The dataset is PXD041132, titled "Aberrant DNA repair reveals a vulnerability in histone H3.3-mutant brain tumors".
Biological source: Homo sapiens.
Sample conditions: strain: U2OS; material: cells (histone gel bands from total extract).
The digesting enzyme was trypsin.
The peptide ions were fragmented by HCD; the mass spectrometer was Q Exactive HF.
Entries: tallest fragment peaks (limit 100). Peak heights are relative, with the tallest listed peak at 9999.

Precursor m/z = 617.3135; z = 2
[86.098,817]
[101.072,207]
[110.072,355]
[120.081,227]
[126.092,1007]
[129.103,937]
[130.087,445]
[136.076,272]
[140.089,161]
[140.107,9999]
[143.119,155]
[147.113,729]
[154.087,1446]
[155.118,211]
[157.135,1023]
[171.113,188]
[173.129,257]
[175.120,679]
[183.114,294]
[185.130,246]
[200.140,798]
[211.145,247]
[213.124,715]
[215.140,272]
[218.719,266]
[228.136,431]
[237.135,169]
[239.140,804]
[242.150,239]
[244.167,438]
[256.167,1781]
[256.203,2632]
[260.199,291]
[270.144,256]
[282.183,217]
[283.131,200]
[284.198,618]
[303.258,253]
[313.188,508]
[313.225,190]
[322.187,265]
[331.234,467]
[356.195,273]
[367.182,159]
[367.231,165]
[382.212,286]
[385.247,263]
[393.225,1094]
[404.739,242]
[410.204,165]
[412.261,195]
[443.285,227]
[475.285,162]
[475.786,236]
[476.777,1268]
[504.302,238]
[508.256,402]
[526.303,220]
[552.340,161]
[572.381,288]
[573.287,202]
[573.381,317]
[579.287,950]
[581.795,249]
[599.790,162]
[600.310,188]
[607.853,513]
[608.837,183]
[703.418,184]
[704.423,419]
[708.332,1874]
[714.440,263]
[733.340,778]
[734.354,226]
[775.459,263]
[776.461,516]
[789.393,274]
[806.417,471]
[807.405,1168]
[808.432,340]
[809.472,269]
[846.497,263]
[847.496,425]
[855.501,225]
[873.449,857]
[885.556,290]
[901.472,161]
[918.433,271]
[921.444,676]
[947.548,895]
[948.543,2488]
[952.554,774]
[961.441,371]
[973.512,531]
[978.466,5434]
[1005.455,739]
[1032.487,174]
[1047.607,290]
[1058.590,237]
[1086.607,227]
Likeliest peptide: AK(prop)GNVEADAFR, probability 0.90
Modifications: propionylation on K2
Calculated monoisotopic mass: 1232.6150 Da
Precursor error: -2.0 ppm
Share of listed intensity explained: 28%
Cleavages seen: 10 of 10
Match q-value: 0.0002
From protein: F-box only protein 22 (FBXO22, Q8NEZ5)
Taxon: Homo sapiens
Residues whose order the peaks leave open: none
Annotated peaks: y1 = 175.120, y2 = 322.187, y3 = 393.225, y4 = 508.256, y5 = 579.287, y6 = 708.332, y7 = 807.405, y8 = 921.444, y9 = 978.466, y10^2 = 581.795, b2 = 256.167, b3 = 313.188, b5 = 526.303, y7-H2O = 789.393, y9-NH3 = 961.441, y10-NH3^2 = 573.287, b2-NH3 = 239.140, b4-NH3 = 410.204, K(prop)GN internal = 356.195, imm F = 120.081